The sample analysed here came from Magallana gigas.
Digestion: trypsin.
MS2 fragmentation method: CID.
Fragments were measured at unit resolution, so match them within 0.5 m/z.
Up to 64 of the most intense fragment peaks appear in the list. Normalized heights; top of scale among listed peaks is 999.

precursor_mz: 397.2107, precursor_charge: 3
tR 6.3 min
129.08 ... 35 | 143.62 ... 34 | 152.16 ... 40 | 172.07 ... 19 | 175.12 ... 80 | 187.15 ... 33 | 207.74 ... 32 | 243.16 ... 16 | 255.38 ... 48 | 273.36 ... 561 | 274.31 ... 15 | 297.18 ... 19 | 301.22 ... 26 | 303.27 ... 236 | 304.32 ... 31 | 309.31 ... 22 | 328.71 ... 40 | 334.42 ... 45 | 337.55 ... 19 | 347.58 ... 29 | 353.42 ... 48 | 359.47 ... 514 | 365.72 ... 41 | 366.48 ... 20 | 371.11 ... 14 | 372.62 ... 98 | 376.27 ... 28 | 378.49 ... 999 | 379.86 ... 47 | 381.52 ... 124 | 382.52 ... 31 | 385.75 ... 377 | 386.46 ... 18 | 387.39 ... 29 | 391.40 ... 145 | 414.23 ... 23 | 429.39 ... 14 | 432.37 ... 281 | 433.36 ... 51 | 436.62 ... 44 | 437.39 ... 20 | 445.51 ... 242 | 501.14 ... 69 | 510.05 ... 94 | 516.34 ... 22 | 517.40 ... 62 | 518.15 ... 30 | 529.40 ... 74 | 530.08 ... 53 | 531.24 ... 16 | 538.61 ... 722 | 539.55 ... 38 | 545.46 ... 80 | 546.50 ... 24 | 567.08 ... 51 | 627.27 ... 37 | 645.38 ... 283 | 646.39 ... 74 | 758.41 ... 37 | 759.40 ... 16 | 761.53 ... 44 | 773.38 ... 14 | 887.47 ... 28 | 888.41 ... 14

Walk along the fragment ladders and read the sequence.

Precursor (3+) at m/z 397.2107: neutral mass 1188.610 Da.

Beginning at water plus a proton (19.018), read the y ions from the C-terminus:
y1 175.12: +156.10 = R
y2 303.27: +128.15 = K/Q
y3 432.37: +129.10 = E
y4 545.46: +113.09 = L/I
y6 761.53: +216.07 = maybe C + L/I, or D + T, or E + S; order not shown
End of the y ladder to MH+: 428.09 = a stretch of undetermined residues

b ladder (N-terminus first), start = proton (1.007):
b(n) 301.22: +300.21 = maybe H + Y, or N + W; order not shown
b(n) 429.39: +128.17 = K/Q
b(n) 516.34: +86.95 = S
b(n) 645.38: +129.04 = E
b(n) 758.41: +113.03 = L/I
b(n) 887.47: +129.06 = E
MH+ minus water minus the last b ion: 284.14 = maybe F + H, or H + M(+15.99), or K/Q + R; order not shown

Combined: <300.21>(K/Q)SELE(K/Q)R. These steps give only the mass of each gap. Each L may be isoleucine.

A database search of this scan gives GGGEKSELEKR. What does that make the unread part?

Gap 300.21 -> GGGE (300.107)
The whole peptide comes to 1188.610 Da, against 1188.610 measured.

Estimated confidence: high
Annotated peaks:
* 175.12 = y1
* 303.27 = y2
* 152.16 = y2²⁺
* 432.37 = y3
* 545.46 = y4
* 273.36 = y4²⁺
* 761.53 = y6
* 381.52 = y6²⁺
* 445.51 = y7²⁺
* 510.05 = y8²⁺
* 538.61 = y9²⁺
* 359.47 = y9³⁺
* 567.08 = y10²⁺
* 378.49 = y10³⁺
* 301.22 = b4
* 429.39 = b5
* 516.34 = b6
* 645.38 = b7
* 758.41 = b8
* 379.86 = b8²⁺
* 887.47 = b9
* 391.40 = p-H2O³⁺
* 433.36 = y3 iso1
* 546.50 = y4 iso1
* 646.39 = b7 iso1
* 759.40 = b8 iso1
* 888.41 = b9 iso1